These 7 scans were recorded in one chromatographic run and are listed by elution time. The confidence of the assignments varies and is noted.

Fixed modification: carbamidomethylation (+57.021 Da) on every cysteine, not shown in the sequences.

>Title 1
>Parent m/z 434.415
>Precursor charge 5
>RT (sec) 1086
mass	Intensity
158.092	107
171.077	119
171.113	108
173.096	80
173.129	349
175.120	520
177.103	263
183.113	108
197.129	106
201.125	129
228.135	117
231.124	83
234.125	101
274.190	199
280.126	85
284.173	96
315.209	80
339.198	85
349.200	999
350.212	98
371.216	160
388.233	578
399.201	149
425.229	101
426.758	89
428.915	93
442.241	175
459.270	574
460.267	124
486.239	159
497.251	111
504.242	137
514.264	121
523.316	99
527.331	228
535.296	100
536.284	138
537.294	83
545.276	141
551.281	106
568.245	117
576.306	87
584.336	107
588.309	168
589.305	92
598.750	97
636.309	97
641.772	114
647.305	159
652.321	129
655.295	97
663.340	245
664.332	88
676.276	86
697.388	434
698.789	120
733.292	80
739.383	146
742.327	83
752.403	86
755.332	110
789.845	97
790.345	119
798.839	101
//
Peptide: LNFSHGSHEYHAESIANVR
Conf.: 90%
Elemental formula: C94H138N30O30
Residues whose order the peaks leave open: L1-N2, F3-H11, A12-E13
Annotation:
ion	m/z
y1-NH3+	158.092
y1+	175.120
b2+	228.135
y2+	274.190
y3+	388.233
y4-NH3+	442.241
y4+	459.270
y11-NH3++	636.309
b11++	655.295
b13++	755.332
b14-H2O++	789.845
b14-NH3++	790.345
b14++	798.839

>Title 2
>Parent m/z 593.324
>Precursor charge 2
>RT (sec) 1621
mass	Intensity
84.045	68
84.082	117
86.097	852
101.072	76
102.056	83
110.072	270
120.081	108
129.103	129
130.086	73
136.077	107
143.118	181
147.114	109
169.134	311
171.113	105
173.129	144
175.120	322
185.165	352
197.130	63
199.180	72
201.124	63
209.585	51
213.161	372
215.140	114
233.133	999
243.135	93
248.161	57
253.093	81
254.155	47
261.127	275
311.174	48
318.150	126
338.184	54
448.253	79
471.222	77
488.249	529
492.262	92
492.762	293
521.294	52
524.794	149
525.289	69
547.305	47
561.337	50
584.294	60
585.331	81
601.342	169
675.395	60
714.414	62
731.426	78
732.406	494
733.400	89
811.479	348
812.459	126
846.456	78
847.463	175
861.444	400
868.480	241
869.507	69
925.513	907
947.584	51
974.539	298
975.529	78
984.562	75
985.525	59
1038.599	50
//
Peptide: M(+15.99)IGGPILPSER
Conf.: 99%
Elemental formula: C51H88N14O16S
Residues whose order the peaks leave open: P8-E10
Annotation:
ion	m/z
imm E-H2O	84.045
imm L/I	86.097
imm E	102.056
internal IG-CO	143.118
internal IG	171.113
y1+	175.120
b2-CH4SO+	197.130
a2+	233.133
b2+	261.127
b4-CH4SO+	311.174
b3+	318.150
y4-NH3+	471.222
y4+	488.249
y5+	601.342
y6+	714.414
y7+	811.479
y9+	925.513
y10+	1038.599

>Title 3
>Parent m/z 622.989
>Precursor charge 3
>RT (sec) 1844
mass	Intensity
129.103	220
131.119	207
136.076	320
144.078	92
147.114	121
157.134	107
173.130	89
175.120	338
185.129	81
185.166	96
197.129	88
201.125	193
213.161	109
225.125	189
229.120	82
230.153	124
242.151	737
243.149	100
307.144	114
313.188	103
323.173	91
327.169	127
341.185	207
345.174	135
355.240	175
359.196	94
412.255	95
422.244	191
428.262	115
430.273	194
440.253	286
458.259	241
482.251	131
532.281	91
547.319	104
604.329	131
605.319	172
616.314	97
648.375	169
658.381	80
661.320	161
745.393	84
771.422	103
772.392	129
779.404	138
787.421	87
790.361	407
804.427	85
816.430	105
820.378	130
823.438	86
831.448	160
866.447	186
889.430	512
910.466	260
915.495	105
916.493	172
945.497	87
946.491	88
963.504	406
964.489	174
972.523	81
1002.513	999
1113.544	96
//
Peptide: ALQAAYGASAPSMTSATLR
Conf.: 90%
Elemental formula: C79H131N23O27S
Residues whose order the peaks leave open: A1-L2, A4-A10, S15-L18
Annotation:
ion	m/z
imm Y	136.076
a2+	157.134
y1+	175.120
b2+	185.129
b3+	313.188
internal ASAP	327.169
y9++	482.251
y5+	547.319
y13-H2O++	616.314
y6+	648.375
y7+	779.404
y8+	866.447
y9-H2O+	945.497
y9+	963.504
Likely co-fragmented peptide: IQLVEEELDR (2+), giving b2+ 242.151, y5+ 661.320, y6+ 790.361, y7+ 889.430, y8+ 1002.513

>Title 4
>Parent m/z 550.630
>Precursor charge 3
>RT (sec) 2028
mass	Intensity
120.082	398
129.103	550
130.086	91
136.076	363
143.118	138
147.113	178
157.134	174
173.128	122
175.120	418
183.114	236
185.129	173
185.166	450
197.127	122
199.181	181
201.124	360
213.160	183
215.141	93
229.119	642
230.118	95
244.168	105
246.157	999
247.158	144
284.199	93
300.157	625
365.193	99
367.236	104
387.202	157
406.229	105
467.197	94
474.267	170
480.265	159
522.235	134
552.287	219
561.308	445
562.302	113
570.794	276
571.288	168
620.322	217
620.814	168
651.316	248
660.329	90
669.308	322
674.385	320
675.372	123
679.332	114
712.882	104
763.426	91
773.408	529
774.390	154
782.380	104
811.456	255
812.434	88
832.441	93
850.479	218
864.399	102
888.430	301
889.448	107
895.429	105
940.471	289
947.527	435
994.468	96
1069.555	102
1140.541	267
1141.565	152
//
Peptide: LGLQYSQGLVSGSNAR
Conf.: 60%
Annotation:
ion	m/z
imm Y	136.076
a2+	143.118
y1+	175.120
y2+	246.157
b3+	284.199

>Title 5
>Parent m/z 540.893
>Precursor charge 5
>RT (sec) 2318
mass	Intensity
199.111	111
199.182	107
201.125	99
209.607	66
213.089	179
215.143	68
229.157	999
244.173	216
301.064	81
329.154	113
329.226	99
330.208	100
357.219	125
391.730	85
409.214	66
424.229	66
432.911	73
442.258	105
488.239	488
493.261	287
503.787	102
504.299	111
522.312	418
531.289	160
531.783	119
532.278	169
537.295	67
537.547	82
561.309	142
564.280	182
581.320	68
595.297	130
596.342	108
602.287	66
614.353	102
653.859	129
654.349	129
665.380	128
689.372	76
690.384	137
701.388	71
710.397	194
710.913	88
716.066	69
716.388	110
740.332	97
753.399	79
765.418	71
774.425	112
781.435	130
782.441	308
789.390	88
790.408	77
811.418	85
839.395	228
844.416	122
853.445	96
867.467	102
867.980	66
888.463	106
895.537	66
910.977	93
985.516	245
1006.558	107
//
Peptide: VSGLPTPDLSWQLDGKPVRPDSAHK
Conf.: 90%
Elemental formula: C120H190N34O37
Residues whose order the peaks leave open: V1-L4, P5-L9, G15-K16, P17-K25
Annotation:
ion	m/z
b4+	357.219
y4-H2O+	424.229
y9++	503.787
parent-H2O^5	537.295
y11++	596.342
y12++	653.859
y13-H2O++	701.388
y13++	710.397
y14-H2O++	765.418
y14++	774.425
y15++	867.467
y16++	910.977
y9+	1006.558

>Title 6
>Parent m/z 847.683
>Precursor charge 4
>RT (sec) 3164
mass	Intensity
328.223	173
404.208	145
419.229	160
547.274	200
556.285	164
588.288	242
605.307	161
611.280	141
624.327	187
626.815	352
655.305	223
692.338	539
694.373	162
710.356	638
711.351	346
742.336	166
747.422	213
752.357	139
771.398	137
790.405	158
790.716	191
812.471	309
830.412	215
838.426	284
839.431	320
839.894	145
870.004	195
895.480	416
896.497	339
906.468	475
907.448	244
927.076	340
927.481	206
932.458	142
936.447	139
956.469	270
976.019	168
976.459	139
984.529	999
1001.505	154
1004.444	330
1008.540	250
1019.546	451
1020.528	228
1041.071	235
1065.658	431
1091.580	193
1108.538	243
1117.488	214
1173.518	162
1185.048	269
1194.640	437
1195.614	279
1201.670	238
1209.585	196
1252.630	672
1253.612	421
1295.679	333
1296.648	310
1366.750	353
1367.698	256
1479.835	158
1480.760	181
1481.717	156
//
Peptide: SHGLESVPVLPGSGEAGVSFDLPAQADTLHSANK
Conf.: 90%
Elemental formula: C147H231N41O51
Residues whose order the peaks leave open: S1-S6, P11-A16, V18-F20, D21-L22, P23-Q25, A26-L29, S31-K34
Annotation:
ion	m/z
b8++	404.208
y4+	419.229
y5+	556.285
y17+++	605.307
b6+	611.280
y18+++	624.327
y12++	626.815
b7-H2O+	692.338
b7+	710.356
b9+	906.468
y17++	907.448
y9+	956.469
b10+	1019.546
y12+	1252.630
y14+	1480.760

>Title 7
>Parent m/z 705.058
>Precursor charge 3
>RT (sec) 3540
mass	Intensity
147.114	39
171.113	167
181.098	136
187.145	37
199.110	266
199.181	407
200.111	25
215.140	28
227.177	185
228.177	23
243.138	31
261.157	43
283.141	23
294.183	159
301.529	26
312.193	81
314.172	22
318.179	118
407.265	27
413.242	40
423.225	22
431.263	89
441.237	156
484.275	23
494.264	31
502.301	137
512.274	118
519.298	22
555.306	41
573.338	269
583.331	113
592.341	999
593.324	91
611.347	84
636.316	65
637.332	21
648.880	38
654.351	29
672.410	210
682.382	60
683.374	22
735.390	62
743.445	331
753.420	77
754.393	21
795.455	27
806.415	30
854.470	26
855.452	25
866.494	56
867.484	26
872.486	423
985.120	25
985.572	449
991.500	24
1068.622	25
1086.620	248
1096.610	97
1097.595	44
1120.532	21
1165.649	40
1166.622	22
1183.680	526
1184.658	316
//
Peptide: LLISPAAEVVEGQAVTLSCR
Conf.: 90%
Elemental formula: C91H157N25O30S
Residues whose order the peaks leave open: I3-E8, G12-Q13, T16-R20
Annotation:
ion	m/z
a2+	199.181
b2+	227.177
b2+ M+1	228.177
y5+	636.316
y6+	735.390
b8+	795.455
y7+	806.415
y9+	991.500
y10+	1120.532
Likely co-fragmented peptide: ILPTLEAVAALGNK (2+), giving y1+ 147.114, y2+ 261.157, y3+ 318.179, y4+ 431.263, y5+ 502.301, y6+ 573.338, y7+ 672.410, y8+ 743.445, y9+ 872.486, y10+ 985.572, y11+ 1086.620

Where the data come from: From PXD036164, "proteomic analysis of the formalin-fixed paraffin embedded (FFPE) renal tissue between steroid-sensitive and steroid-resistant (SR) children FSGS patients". The origin of the sample is Homo sapiens. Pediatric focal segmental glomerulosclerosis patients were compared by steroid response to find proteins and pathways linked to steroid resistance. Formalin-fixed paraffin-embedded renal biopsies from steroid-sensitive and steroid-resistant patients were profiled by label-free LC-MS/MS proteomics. FFPE sections deparaffinized (xylene, ethanol series), lysed/reduced/alkylated at 99°C, trypsin digested, C18 desalted; EASY-nLC 1200 C18 75 min gradient on Q Exactive HF-X, DDA, HCD. The sample: material: kidney biopsy, formalin-fixed paraffin-embedded; clinical group: focal segmental glomerulosclerosis (children). The protease used was trypsin. The data were collected using HCD fragmentation.